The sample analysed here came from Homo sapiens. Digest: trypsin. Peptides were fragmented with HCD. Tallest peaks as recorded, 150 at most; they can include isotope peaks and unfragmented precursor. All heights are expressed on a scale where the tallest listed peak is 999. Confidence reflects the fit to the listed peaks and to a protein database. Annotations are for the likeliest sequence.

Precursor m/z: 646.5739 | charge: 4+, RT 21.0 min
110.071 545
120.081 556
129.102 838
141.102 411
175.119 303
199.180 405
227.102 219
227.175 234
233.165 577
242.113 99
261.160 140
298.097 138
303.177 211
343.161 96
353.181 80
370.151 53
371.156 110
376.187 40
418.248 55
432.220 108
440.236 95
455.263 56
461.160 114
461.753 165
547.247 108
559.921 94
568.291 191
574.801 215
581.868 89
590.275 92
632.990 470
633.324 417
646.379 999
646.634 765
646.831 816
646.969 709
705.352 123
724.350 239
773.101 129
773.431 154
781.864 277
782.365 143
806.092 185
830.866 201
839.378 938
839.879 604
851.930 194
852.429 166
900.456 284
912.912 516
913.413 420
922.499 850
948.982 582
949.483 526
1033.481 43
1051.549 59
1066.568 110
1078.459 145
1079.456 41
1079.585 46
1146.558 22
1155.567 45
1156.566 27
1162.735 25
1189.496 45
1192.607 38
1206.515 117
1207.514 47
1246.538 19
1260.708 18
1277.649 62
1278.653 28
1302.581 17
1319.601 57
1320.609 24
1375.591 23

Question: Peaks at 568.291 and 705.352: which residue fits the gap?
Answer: Gap 137.061: histidine (H), residue mass 137.059.

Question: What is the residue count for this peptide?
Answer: It contains 21 residues.

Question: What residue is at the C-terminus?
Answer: Arginine, symbol R.

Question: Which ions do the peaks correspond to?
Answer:
m/z 175.119: y1 +R
m/z 303.177: y2 +Q
m/z 440.236: y3 +H
m/z 568.291: y4 +Q
m/z 705.352: y5 +H
m/z 353.181: y5²⁺
m/z 1277.649: y10
m/z 851.930: y14²⁺
m/z 900.456: y15²⁺ +P
m/z 948.982: y16²⁺ +P
m/z 632.990: y16³⁺
m/z 227.175: b2 +LL
m/z 432.220: b7-H2O²⁺
m/z 199.180: a2
m/z 461.160: internal-YC[Carbamidomethyl]H
m/z 110.071: immonium H
m/z 120.081: immonium F
m/z 633.324: y16³⁺+i
m/z 852.429: y14²⁺+i
m/z 949.483: y16²⁺+i
m/z 1278.653: y10+i

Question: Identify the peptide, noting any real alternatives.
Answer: LLYC[Carbamidomethyl]HPPPGRDPVTFQHQHQR
Probability correct: 0.99

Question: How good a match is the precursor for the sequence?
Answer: Error -1.9 ppm vs. calculated m/z 646.5751.

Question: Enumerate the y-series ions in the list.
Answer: y1, y2, y3, y4, y5, y10, y14, y15 and y16.

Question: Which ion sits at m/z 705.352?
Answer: m/z 705.352 is labelled y5, which refers to the last 5 residues (HQHQR), charge 1+.

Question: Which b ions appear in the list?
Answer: b2.